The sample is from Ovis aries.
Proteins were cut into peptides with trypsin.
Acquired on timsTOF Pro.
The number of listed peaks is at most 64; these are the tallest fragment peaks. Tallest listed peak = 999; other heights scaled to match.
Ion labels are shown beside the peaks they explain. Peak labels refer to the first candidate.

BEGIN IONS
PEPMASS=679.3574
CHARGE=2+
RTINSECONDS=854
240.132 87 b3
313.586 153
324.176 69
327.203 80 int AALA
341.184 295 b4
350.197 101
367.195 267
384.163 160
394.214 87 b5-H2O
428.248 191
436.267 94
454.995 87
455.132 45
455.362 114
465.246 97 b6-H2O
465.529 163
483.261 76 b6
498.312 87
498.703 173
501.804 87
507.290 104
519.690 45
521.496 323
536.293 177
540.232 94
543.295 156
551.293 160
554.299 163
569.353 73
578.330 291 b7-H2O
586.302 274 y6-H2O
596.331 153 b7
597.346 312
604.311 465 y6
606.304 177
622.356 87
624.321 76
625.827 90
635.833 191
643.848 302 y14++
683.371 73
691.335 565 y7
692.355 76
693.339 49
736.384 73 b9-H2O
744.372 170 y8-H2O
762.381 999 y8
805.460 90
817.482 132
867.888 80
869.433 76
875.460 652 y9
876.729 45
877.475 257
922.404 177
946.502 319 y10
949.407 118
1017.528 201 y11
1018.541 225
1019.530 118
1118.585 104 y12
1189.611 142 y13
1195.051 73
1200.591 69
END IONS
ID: APATAALASPGSTSR, 99%
Mods: none
Theoretical neutral mass: 1356.6997 Da
Error: +0.4 ppm
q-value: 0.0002
Observed mass: 1356.700 Da
Residues whose order the peaks leave open: P10-R15